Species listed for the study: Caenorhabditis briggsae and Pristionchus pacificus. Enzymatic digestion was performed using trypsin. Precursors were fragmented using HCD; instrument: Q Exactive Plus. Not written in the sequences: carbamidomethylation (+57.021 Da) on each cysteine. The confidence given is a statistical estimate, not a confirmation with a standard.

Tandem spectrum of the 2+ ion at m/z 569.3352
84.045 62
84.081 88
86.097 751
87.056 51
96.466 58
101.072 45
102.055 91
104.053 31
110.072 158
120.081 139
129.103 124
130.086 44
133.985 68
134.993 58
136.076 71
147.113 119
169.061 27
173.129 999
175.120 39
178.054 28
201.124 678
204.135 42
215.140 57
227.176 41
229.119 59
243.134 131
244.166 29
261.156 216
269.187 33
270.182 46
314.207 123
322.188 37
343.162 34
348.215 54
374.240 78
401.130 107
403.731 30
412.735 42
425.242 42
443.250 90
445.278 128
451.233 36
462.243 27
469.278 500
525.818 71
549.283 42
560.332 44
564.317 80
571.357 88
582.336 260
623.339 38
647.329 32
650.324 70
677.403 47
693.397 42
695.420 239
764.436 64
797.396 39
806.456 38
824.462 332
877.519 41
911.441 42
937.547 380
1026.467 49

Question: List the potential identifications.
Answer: SLLELHAIGGK - secure

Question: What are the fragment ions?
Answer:
a2 173.13
immonium L/I 86.10
b2 201.12
y9^2 469.28
y9 937.55
y8 824.46
y6 582.34
y7 695.42
y3 261.16
immonium H 110.07
internal LE 243.13
y5 445.28
y1-H2O 129.10
b3 314.21
y1 147.11
immonium E 102.06
b4 443.25
immonium K-NH3 84.08
y4 374.24
y10^2 525.82
b7 764.44
immonium E-H2O 84.05
internal LE-CO 215.14
y7^2 348.22
y1-NH3 130.09
precursor-H2O^2 560.33
y8^2 412.74
b4-H2O 425.24
b6 693.40
y2 204.14
internal LL 227.18
b8 877.52
y8-H2O 806.46
internal LHA 322.19
internal ELHA 451.23
y8-H2O^2 403.73

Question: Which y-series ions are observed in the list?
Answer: y1, y2, y3, y4, y5, y6, y7, y8, y9 and y10.